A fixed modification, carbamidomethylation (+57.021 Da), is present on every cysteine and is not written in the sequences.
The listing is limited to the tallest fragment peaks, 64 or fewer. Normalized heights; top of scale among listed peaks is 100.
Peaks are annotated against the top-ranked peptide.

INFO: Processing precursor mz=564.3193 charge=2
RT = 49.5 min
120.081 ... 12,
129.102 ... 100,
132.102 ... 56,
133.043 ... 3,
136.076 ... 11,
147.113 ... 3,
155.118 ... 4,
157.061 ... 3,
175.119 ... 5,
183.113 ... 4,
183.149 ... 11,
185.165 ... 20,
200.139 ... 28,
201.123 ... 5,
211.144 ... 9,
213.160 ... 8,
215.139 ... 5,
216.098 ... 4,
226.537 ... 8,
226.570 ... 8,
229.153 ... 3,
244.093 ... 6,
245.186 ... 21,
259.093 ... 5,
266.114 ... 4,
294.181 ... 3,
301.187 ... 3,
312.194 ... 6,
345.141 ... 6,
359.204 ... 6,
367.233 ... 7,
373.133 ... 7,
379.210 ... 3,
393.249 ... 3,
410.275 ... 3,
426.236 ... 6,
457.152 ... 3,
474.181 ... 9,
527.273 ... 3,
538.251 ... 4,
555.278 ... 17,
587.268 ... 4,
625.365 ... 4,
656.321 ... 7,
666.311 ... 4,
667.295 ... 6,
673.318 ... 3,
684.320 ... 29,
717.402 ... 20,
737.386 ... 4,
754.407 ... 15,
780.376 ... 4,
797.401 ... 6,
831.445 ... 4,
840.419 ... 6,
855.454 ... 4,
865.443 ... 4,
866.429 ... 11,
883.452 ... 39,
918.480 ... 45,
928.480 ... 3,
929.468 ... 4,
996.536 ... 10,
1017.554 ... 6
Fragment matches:
  132.102 y1
  883.452 b8
  684.320 internal PITNEE
  200.139 b2
  245.186 y2
  555.278 internal PITNE
  754.407 b7
  866.429 b8-NH3
  996.536 b9
  474.181 internal TNEE
  373.133 internal NEE
  345.141 internal TNE
  312.194 internal PIT
  426.236 internal PITN
  831.445 y7
  855.454 a8
  737.386 b7-NH3
  183.113 b2-NH3
  625.365 b6
  865.443 b8-H2O
  410.275 b4
  393.249 b4-NH3
  294.181 internal PIT-H2O
Best candidate: AKPITNEELL, 0.98
PTMs: none
Calculated monoisotopic mass: 1126.6234 Da
Cleavages seen: 7 of 9
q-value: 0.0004
Protein's organism: Fervidobacterium pennivorans
Observed mass: 1126.624 Da
Order taken from the database: A1-K2, T5-N6

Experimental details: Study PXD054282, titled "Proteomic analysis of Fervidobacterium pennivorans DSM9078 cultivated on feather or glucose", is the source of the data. Source organism: Fervidobacterium pennivorans DSM 9078. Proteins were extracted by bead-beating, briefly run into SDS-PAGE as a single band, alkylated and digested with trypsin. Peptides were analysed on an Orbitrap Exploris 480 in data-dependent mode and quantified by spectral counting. The sample: strain: DSM 9078; genome: CP003260. The protease here was trypsin. Spectrometer: Orbitrap Exploris 480.